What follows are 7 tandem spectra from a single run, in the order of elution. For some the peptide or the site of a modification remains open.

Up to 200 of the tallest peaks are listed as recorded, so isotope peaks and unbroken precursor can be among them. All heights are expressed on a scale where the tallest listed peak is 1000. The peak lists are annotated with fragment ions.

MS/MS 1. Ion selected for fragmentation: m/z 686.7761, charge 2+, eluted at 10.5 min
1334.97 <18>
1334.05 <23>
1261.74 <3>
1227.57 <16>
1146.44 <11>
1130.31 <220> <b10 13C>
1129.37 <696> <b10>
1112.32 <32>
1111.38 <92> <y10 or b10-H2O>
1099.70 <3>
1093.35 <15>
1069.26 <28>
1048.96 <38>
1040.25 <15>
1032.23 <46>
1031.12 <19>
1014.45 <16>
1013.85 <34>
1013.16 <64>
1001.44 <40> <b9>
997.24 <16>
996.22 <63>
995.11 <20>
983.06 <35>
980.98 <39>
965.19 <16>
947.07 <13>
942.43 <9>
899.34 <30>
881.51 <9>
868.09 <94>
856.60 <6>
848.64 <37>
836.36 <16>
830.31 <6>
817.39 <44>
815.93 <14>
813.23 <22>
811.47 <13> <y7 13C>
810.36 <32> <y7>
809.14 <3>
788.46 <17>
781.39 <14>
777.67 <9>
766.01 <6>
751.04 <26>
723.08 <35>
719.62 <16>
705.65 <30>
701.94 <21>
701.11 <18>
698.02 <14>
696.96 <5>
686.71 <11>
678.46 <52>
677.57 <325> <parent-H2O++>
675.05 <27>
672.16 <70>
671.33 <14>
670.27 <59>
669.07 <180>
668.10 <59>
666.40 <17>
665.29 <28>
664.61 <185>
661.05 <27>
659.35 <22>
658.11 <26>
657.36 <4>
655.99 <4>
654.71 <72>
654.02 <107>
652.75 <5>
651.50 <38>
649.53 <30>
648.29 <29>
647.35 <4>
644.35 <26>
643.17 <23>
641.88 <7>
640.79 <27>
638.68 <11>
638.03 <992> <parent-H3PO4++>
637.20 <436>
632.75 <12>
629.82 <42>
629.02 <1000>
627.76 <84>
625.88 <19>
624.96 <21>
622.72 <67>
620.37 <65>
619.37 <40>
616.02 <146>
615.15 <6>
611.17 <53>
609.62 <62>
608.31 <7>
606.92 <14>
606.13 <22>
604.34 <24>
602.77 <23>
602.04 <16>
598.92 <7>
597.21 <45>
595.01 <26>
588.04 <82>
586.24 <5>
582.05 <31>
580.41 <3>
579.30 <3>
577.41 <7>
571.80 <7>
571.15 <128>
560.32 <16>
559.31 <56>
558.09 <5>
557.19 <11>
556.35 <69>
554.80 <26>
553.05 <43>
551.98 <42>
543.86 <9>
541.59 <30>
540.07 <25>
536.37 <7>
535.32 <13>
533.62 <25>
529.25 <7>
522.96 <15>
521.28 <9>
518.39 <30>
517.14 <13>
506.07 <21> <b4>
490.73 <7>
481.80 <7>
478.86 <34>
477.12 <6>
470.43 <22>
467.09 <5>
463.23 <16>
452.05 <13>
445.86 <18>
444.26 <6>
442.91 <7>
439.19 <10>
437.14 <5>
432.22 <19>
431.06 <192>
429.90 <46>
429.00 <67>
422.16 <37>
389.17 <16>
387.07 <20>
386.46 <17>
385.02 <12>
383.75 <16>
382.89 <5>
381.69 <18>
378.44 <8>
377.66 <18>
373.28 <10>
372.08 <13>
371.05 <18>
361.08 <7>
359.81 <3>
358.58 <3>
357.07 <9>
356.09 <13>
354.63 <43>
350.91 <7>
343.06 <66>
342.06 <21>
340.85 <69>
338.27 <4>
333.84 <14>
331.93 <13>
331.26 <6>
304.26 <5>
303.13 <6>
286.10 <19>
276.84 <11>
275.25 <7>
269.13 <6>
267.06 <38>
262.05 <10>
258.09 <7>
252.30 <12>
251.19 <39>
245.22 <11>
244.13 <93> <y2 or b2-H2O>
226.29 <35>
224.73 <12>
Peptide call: TC(+57.02)DEGSS(+79.97)PSKPK (likely, 70%); alternatively TC(+57.02)DEGS(+79.97)SPSKPK (unlikely, 20%); alternatively TC(+57.02)DEGSSPS(+79.97)KPK (unlikely, 5%)
Measured neutral mass: 1371.538 Da

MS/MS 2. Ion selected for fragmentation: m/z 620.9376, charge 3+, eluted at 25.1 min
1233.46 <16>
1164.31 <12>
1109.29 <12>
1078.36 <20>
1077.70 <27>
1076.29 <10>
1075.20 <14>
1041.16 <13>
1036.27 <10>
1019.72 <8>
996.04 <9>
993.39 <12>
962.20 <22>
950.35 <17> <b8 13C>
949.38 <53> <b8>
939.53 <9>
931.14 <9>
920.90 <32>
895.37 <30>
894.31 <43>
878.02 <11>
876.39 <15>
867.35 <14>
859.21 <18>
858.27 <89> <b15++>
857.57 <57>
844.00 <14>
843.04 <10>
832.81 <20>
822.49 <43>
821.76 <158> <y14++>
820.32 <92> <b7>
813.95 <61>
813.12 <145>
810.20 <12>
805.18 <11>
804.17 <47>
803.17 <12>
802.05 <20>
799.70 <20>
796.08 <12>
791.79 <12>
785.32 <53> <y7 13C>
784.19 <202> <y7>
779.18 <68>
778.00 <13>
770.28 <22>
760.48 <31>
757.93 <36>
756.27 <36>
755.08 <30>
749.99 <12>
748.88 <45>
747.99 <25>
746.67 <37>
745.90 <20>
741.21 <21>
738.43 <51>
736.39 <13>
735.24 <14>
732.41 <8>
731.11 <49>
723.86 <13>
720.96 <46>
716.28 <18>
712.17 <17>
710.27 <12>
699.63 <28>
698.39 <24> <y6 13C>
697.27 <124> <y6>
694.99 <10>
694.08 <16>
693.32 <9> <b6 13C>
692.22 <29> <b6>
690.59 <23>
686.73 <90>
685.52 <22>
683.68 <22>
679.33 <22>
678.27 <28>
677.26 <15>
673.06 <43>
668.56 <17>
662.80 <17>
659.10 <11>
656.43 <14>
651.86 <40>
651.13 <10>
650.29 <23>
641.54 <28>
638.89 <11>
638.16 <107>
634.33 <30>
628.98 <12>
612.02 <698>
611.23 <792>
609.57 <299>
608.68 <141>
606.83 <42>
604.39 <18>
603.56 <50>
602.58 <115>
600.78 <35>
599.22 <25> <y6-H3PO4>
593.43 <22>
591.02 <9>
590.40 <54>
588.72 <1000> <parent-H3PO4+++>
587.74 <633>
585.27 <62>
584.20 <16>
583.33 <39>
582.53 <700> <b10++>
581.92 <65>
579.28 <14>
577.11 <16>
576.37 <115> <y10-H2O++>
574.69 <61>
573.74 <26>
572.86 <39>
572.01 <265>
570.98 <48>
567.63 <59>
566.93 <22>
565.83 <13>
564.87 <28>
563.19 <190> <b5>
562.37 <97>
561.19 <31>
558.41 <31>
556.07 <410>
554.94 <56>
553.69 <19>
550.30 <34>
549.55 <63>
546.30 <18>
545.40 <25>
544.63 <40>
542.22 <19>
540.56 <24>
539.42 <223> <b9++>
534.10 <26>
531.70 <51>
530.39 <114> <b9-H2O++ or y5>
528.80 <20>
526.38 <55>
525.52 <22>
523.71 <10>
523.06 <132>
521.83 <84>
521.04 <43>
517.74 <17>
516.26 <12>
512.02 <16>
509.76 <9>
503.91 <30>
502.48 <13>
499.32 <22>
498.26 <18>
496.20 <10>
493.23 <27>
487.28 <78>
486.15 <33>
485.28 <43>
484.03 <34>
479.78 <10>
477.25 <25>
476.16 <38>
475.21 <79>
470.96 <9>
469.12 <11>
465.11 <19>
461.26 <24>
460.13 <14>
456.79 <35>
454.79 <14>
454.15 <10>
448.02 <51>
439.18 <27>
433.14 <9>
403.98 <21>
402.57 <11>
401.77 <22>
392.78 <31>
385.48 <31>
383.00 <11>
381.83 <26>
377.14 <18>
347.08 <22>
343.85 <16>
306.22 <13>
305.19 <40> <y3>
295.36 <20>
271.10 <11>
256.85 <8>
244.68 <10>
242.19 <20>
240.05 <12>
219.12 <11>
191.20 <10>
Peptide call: AFKESEQEQSS(+79.97)PQSAK (probable, 95%)
Mods: phosphorylation on S11
Theoretical neutral mass: 1859.7939 Da
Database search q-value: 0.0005
Measured neutral mass: 1859.791 Da

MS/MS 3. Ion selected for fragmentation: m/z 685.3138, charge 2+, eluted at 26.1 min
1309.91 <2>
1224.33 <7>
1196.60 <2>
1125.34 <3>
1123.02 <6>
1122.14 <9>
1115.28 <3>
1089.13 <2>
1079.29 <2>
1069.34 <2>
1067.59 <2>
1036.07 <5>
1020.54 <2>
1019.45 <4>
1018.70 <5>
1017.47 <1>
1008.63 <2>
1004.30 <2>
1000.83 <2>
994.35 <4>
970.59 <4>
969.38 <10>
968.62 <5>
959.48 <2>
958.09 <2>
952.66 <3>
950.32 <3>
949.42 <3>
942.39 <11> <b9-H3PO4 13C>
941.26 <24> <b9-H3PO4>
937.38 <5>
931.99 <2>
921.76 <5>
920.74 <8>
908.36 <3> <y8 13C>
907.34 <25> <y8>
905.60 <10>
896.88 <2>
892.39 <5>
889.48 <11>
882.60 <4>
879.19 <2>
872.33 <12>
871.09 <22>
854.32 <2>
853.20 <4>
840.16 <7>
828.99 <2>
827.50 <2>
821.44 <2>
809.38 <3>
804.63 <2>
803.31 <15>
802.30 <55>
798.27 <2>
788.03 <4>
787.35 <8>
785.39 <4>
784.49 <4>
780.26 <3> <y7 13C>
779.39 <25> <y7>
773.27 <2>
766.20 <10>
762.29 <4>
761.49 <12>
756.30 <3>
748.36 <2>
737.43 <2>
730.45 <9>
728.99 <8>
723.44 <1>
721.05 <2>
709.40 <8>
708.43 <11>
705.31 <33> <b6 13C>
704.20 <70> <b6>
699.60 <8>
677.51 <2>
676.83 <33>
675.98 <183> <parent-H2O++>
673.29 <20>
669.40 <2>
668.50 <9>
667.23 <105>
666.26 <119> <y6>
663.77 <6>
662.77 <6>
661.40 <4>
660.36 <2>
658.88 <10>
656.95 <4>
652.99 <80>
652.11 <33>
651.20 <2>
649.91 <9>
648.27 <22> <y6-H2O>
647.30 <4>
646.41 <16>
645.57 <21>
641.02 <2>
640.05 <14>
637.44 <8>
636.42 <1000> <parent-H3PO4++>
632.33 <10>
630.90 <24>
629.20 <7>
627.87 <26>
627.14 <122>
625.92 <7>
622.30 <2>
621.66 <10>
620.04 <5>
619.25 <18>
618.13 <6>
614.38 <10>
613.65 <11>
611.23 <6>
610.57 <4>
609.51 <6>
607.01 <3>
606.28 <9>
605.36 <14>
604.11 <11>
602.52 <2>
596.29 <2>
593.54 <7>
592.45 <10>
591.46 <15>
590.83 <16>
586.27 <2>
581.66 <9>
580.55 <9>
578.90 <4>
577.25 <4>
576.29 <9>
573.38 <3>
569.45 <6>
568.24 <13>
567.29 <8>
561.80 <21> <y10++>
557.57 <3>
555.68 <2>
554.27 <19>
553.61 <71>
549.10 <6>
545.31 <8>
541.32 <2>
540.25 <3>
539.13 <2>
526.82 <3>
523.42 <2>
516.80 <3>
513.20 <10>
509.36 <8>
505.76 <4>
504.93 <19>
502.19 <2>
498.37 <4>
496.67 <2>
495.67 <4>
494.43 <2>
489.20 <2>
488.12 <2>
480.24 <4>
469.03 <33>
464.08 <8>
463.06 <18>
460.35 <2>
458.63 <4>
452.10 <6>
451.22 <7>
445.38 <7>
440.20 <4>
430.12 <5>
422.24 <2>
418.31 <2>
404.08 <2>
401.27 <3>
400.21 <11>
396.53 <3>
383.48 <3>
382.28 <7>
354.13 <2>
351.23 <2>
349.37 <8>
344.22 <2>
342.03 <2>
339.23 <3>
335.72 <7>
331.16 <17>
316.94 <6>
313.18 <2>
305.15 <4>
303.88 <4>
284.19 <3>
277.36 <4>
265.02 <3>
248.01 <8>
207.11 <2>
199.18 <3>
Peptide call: SC(+57.02)SQKLPAS(+79.97)PSK (probable, 95%)
Mods: carbamidomethylation on C2 and phosphorylation on S9
Theoretical neutral mass: 1368.6109 Da
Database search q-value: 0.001
Measured neutral mass: 1368.613 Da

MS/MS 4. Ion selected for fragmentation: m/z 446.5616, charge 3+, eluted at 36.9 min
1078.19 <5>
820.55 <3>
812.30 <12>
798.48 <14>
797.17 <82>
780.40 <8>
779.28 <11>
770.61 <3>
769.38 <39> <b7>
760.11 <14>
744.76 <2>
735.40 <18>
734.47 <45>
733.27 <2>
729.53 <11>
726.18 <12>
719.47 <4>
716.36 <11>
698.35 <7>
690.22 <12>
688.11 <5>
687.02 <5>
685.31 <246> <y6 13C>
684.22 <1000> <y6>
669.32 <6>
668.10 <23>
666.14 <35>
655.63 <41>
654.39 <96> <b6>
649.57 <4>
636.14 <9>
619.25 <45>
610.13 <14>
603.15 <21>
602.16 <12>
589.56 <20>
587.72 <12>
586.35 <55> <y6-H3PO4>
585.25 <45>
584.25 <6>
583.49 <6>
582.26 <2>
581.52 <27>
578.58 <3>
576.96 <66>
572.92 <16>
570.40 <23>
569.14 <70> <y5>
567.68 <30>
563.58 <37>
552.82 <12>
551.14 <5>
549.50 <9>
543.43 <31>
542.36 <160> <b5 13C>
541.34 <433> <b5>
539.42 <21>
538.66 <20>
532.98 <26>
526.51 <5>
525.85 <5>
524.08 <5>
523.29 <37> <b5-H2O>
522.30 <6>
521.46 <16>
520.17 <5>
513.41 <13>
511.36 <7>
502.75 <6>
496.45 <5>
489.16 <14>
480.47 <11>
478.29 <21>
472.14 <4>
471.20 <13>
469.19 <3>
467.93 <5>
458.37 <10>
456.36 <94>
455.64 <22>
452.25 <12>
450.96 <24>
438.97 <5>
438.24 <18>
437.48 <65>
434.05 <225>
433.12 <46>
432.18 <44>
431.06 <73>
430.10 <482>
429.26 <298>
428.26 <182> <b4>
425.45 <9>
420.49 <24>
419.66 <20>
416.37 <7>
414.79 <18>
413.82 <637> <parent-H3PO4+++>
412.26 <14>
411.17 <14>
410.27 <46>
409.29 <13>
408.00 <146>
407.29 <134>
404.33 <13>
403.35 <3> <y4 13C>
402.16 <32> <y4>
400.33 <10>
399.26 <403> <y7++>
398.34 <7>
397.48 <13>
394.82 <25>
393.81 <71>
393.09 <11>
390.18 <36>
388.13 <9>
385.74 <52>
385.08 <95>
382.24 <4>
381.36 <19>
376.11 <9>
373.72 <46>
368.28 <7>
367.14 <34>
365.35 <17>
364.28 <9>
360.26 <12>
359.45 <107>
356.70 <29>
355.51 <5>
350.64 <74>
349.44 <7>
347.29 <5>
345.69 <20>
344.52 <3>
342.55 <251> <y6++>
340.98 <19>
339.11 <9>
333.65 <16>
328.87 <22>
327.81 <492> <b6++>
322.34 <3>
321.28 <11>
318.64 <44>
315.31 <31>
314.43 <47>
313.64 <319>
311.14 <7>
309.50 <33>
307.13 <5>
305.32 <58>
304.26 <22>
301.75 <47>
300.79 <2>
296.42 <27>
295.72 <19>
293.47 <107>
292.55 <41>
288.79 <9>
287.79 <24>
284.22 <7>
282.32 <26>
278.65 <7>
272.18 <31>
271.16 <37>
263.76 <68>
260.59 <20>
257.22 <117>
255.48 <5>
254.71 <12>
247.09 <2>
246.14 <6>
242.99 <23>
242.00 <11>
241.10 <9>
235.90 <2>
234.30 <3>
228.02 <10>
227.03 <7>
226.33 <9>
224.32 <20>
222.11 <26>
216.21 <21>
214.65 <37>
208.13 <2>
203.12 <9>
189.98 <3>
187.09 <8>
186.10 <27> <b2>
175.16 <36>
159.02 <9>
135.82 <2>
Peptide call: GKIEILDS(+79.97)PASK (confident, 99%)
Mods: phosphorylation on S8
Theoretical neutral mass: 1336.6639 Da
Measured neutral mass: 1336.663 Da

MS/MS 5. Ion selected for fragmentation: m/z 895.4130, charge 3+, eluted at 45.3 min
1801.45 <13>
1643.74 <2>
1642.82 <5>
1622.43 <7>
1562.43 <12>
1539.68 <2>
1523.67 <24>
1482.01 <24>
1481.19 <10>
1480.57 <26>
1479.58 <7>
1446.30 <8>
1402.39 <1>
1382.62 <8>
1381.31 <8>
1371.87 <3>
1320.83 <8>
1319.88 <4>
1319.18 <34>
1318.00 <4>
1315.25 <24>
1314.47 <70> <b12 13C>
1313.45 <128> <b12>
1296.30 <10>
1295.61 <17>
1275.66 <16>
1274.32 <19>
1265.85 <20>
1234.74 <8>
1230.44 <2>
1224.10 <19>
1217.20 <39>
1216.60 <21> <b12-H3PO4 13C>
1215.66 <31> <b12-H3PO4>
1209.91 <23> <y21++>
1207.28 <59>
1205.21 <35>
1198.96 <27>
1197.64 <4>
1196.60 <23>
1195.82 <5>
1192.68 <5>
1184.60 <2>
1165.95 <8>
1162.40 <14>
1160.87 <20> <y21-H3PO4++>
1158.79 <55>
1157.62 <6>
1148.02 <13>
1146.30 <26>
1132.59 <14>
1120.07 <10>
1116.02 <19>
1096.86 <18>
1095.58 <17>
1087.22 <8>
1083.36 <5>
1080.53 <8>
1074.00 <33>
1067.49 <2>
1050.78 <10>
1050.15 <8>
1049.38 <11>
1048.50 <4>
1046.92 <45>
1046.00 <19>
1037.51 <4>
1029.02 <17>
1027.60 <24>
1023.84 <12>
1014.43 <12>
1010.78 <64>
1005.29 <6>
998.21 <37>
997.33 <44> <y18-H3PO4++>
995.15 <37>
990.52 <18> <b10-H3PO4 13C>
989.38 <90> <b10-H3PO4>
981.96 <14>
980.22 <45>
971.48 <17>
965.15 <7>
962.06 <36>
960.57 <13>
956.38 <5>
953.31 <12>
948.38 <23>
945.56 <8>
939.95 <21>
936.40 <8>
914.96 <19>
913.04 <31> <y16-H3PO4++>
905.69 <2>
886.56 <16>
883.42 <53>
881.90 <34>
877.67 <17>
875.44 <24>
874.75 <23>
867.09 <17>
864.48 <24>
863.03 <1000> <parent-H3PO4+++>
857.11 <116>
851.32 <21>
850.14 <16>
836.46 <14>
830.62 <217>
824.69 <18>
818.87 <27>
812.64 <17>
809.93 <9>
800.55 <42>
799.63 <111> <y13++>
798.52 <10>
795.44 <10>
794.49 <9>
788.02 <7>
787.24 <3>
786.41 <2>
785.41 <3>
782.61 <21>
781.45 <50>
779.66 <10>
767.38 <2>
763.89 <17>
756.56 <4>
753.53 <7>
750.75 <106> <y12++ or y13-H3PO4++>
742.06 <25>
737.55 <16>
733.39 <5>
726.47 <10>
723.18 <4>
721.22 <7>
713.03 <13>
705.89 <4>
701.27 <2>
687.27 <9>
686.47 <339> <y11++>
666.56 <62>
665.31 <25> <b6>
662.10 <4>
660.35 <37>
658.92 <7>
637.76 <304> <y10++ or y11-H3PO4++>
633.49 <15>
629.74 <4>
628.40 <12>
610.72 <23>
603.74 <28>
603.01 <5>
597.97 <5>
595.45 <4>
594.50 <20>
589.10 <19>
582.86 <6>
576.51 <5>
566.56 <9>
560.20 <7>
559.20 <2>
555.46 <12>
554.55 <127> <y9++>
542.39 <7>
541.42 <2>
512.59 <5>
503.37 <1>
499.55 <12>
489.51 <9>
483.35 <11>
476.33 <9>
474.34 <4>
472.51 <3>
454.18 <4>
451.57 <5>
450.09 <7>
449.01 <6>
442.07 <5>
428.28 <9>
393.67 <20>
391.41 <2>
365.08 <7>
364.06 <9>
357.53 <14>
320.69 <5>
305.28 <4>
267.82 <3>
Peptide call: HEDLVAPSAS(+79.97)PEPS(+79.97)PPQPLFRPR (possible, 60%); alternatively HEDLVAPS(+79.97)ASPEPS(+79.97)PPQPLFRPR (possible, 40%)
Measured neutral mass: 2683.217 Da

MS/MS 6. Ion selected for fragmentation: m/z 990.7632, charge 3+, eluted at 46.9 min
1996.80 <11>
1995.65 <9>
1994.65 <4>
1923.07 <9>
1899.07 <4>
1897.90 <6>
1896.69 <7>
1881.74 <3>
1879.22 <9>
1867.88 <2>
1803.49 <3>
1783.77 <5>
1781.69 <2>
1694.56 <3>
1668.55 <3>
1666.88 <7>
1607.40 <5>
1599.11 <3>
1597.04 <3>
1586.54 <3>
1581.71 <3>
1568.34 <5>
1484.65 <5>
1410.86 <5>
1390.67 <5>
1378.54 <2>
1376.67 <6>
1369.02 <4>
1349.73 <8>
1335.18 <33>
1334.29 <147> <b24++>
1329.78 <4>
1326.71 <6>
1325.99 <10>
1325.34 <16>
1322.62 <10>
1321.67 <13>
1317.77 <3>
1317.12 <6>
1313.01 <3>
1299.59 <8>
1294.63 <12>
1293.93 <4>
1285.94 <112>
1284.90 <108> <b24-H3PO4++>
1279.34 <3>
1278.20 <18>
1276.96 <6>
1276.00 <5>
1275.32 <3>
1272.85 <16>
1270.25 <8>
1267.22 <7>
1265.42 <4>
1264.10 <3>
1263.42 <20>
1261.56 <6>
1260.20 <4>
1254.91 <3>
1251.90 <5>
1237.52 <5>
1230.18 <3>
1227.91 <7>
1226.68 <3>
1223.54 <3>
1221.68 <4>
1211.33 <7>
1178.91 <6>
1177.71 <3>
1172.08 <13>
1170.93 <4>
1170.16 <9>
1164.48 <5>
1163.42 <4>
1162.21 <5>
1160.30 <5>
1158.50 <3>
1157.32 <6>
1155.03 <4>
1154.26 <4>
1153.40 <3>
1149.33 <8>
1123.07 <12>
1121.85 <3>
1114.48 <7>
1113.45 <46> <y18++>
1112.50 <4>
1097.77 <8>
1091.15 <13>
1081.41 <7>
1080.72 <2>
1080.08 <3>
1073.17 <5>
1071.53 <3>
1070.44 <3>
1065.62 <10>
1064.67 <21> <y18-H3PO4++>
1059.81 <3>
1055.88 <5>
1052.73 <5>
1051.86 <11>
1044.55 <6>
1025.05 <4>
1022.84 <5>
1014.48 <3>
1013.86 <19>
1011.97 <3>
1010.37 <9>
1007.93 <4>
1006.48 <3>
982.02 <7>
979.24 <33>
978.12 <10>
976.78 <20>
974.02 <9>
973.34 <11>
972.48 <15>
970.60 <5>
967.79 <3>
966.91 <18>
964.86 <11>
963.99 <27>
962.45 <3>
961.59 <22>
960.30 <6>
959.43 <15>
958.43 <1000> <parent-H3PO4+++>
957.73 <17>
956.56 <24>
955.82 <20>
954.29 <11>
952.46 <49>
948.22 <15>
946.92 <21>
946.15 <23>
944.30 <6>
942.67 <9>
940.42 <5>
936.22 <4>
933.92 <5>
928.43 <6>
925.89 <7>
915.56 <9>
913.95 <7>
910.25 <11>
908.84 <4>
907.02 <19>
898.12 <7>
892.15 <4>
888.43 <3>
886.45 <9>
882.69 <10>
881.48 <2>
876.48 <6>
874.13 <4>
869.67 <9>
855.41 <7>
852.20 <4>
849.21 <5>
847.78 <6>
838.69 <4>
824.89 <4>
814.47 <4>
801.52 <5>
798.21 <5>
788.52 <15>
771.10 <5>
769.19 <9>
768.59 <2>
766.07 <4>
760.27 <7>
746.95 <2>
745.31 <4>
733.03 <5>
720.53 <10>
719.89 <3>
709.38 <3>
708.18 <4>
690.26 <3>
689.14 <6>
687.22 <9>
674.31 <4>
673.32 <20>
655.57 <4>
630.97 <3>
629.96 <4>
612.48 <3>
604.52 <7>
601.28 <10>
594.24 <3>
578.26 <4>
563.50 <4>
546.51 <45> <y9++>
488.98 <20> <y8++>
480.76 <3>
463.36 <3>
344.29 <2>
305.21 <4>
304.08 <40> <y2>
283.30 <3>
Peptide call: AGSISTLDSLDFARYS(+79.97)DDGNRETDER (likely, 80%); alternatively AGSISTLDS(+79.97)LDFARYSDDGNRETDER (unlikely, 5%)
Measured neutral mass: 2969.268 Da

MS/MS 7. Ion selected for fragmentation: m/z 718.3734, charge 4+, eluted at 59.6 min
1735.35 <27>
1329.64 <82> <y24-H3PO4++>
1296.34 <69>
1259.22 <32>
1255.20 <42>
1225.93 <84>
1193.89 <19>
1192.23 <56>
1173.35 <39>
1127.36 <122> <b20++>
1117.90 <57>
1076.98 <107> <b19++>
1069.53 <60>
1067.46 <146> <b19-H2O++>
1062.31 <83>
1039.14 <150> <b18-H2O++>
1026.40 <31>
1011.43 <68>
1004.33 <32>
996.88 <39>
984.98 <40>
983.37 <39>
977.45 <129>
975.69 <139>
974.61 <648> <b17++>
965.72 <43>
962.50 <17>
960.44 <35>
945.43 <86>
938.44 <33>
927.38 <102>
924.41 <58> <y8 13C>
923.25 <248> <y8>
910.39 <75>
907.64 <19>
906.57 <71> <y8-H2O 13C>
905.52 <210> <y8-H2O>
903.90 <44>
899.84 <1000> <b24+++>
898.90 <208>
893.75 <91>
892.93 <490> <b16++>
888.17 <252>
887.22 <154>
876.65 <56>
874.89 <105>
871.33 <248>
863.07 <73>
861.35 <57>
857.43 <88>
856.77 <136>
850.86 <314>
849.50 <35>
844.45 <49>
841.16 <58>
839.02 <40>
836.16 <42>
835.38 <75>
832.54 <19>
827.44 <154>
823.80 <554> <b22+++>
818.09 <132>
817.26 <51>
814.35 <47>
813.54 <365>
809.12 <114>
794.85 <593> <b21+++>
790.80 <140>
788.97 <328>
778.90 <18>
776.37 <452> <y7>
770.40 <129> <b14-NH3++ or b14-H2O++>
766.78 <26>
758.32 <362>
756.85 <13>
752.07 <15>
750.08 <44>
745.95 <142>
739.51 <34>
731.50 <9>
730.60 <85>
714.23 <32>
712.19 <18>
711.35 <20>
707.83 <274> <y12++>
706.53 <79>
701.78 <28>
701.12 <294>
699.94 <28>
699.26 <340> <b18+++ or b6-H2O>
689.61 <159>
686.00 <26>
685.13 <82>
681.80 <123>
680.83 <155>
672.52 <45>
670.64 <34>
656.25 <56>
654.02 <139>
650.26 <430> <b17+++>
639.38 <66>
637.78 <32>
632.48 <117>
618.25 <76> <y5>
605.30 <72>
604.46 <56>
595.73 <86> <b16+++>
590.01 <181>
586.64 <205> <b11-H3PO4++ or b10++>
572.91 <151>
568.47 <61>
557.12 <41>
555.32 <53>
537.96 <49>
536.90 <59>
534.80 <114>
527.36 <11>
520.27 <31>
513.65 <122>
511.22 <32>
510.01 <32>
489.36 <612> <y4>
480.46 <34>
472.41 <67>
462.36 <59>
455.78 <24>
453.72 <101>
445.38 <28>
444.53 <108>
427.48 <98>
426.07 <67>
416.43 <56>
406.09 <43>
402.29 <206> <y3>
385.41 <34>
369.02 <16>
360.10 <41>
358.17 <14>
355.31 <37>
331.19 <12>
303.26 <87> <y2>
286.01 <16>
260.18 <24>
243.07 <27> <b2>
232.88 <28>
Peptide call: NKPLS(+79.97)PIKLTPTSVLDYFGTESVQR (probable, 85%); alternatively NKPLSPIKLT(+79.97)PTSVLDYFGTESVQR (unlikely, 10%)
Mods: phosphorylation on S5
Theoretical neutral mass: 2869.4627 Da
Measured neutral mass: 2869.464 Da

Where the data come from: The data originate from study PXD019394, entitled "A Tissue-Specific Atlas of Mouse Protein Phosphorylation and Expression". The analysed material came from Mus musculus. The sample: run type: fraction series; material: testis; extract: phosphopeptides, SCX-IMAC enrichment; fraction: 10. Cleavage enzyme: trypsin. Instrument used: LTQ Orbitrap. Fragmentation used: CID. Fragment masses are of low resolution, good to about 0.5 m/z.